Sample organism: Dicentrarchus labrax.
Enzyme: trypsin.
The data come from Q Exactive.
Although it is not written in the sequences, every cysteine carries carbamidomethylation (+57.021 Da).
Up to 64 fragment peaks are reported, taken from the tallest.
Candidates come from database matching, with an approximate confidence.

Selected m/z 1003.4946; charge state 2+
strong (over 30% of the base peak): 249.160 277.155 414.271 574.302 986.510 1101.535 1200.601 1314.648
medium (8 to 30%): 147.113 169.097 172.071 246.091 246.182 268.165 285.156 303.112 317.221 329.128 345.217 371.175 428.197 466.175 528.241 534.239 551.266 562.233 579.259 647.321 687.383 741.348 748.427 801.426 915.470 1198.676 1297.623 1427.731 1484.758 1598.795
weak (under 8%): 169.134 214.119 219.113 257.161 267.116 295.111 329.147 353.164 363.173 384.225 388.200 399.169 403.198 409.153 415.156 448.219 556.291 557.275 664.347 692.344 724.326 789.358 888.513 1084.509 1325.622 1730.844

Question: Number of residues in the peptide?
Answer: Residue count: 18.

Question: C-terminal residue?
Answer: Lysine, i.e. K.

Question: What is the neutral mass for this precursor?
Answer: Neutral mass: 2004.975 Da; formula: (m/z − 1.00728) × 2.

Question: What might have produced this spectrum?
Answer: IYMNGINVDANNICPAVK, 99%

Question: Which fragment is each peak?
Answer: y1 at 147.113, int PA at 169.097, int NG at 172.071, int NV at 214.119, int MN at 246.091, y2 at 246.182, a2 at 249.160, int YM-CO at 267.116, int PAV at 268.165, b2 at 277.155, int NGI at 285.156, int YM at 295.111, int MNG at 303.112, y3 at 317.221, int CPA at 329.128, int NVD at 329.147, int ICP at 371.175, int GINV at 384.225, int YMN at 409.153, y4 at 414.271, int DANN at 415.156, int CPAV at 428.197, int YMNG at 466.175, y10++ at 551.266, y5-NH3 at 557.275, b5-NH3 at 562.233, y5 at 574.302, b5 at 579.259, a6 at 664.347, y6 at 687.383, b6 at 692.344, b7-NH3 at 789.358, y7 at 801.426, y8 at 915.470, y9 at 986.510, y10-NH3 at 1084.509, y10 at 1101.535, y11 at 1200.601, y12-NH3 at 1297.623, y12 at 1314.648, y13 at 1427.731, y14 at 1484.758, y15 at 1598.795

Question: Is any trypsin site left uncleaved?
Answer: Count: 0.

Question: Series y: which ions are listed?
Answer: y1, y2, y3, y4, y5, y6, y7, y8, y9, y10, y11, y12, y13, y14 and y15.